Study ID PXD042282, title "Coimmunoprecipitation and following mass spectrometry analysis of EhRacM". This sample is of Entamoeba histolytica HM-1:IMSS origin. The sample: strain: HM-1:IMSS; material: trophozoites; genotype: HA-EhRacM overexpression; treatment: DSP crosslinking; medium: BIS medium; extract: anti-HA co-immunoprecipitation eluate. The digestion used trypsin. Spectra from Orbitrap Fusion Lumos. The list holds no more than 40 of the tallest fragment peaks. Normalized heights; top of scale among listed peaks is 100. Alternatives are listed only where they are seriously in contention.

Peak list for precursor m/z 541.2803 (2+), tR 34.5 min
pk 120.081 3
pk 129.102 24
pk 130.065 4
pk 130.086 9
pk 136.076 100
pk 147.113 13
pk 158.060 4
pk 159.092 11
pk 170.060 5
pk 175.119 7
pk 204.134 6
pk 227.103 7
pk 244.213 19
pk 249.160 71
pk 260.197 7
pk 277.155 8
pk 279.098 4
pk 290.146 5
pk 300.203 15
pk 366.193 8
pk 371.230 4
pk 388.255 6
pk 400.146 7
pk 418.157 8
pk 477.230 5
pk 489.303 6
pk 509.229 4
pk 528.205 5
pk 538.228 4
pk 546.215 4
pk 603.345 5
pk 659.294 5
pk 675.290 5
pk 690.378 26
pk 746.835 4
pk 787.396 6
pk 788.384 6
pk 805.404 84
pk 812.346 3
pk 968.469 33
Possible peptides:
1. LYDSNTQLK 99%
Modified residues: none
Calculated monoisotopic mass: 1080.5451 Da
Precursor mass error: +0.8 ppm
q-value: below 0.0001
Protein's organism: Entamoeba histolytica
Annotation: 129.102 is y(1)-H2O, 130.086 is y(1)-NH3, 136.076 is imm(Y), 147.113 is y(1), 249.160 is a(2), 260.197 is y(2), 277.155 is b(2), 279.098 is int. YD, 371.230 is y(3)-NH3, 388.255 is y(3), 418.157 is int. DSNT, 489.303 is y(4), 603.345 is y(5), 690.378 is y(6), 787.396 is y(7)-H2O, 788.384 is y(7)-NH3, 805.404 is y(7), 968.469 is y(8)